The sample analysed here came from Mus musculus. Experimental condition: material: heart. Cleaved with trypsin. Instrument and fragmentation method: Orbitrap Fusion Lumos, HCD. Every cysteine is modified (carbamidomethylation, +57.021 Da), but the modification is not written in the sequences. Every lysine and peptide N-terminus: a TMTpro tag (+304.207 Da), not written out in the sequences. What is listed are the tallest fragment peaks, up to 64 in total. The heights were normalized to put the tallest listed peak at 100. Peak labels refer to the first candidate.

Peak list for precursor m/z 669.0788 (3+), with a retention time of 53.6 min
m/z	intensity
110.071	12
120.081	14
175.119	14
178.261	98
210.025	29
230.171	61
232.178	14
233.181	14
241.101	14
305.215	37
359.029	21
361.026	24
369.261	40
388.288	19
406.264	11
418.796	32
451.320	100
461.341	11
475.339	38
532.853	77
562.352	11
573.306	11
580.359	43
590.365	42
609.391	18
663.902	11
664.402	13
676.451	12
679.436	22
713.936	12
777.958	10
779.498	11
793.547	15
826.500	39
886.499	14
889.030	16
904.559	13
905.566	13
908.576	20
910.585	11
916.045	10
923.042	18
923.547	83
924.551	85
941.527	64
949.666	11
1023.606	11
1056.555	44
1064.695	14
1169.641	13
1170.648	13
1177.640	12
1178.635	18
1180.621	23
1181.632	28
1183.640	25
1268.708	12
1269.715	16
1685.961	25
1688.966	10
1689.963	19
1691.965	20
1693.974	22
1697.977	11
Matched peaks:
  451.320 y1 +K
  580.359 y2 +E
  679.436 y3 +V
  826.500 y4 +F
  941.527 y5 +D
  1056.555 y6 +N[Deamidated]
  1169.641 y7 +I
  1268.708 y8 +V
  369.261 b1^2 +K
  418.796 b2^2 +V
  949.666 b3 +I
  475.339 b3^2
  1064.695 b4 +N[Deamidated]
  532.853 b4^2
  590.365 b5^2 +D
  663.902 b6^2 +F
  777.958 b8^2 +VE
  562.352 y2-H2O
  120.081 F immonium
  305.215 intact tag
  664.402 b6^2+i
  1170.648 y7+i
  1269.715 y8+i
Putative peptide: KVIN[Deamidated]DFVEK (almost certain, 99%)
PTMs: deamidation on N4; Theoretical neutral mass: 2004.2077 Da; Error: +3.4 ppm; Precursor neutral mass: 2004.215 Da